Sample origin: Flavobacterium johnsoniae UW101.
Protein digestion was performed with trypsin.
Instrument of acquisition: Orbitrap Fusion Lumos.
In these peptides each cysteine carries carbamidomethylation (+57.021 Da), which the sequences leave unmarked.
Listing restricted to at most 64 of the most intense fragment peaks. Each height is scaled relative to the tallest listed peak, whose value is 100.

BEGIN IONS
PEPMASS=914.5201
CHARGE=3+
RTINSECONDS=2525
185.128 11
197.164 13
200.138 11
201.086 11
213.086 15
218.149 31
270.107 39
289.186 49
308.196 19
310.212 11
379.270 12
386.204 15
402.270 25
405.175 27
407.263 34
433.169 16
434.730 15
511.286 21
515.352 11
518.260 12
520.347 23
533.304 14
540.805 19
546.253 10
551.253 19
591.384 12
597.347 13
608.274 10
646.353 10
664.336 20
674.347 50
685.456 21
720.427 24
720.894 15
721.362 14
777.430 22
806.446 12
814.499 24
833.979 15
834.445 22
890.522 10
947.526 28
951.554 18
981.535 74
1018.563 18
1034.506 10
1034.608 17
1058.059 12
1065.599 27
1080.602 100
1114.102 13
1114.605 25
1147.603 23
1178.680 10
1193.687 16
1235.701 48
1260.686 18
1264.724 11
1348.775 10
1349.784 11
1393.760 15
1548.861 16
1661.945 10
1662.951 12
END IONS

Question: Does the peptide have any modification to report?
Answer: No modifications to list.

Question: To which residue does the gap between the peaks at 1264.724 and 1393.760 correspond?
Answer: The interval measures 129.036 and matches glutamate (E), residue mass 129.043.

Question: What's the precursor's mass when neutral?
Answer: Multiplying (m/z − 1.00728) by 3 gives a neutral mass of 2740.538 Da.

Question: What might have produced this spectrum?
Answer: KIGPDYPPLVIAEIGINHEGLLIAAK
Match confidence: 0.99

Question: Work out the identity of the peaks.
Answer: 218.149 -> y2, 289.186 -> y3, 402.270 -> y4, 515.352 -> y5, 685.456 -> y7, 814.499 -> y8, 951.554 -> y9, 1065.599 -> y10, 533.304 -> y10^2, 1178.680 -> y11, 1235.701 -> y12, 1348.775 -> y13, 1548.861 -> y15, 1661.945 -> y16, 1034.608 -> y20^2, 511.286 -> b5, 674.347 -> b6, 386.204 -> b7^2, 434.730 -> b8^2, 981.535 -> b9, 1080.602 -> b10, 540.805 -> b10^2, 1193.687 -> b11, 597.347 -> b11^2, 1264.724 -> b12, 1393.760 -> b13, 1114.102 -> b21^2, 200.138 -> y2-H2O, 646.353 -> a6, 185.128 -> internal IA, 201.086 -> internal AE, 213.086 -> internal PD, 270.107 -> internal GPD, 308.196 -> internal PPL, 310.212 -> internal PLV, 407.263 -> internal PPLV, 433.169 -> internal GPDY, 520.347 -> internal PPLVI, 591.384 -> internal PPLVIA, 1114.605 -> b21^2 isotope, 1349.784 -> y13 isotope, 1662.951 -> y16 isotope

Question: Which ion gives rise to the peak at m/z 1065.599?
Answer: The peak at m/z 1065.599 is assigned to y10, which represents the last 10 residues (NHEGLLIAAK), charge 1+.